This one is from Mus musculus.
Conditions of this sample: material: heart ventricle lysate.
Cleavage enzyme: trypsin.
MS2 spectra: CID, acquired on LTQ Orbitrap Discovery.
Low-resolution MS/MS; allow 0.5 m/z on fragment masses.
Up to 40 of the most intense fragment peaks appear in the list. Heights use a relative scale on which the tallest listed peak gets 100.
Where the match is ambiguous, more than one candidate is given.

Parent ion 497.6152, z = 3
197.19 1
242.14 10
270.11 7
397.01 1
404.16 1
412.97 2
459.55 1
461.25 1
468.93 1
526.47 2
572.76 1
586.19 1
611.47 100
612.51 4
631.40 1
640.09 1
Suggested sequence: (cam)-LVPYTLLDDRTK
Chance of being right: 35%
Fragment assignments: {"611.47": "y10^2+", "242.14": "a2", "270.11": "b2"}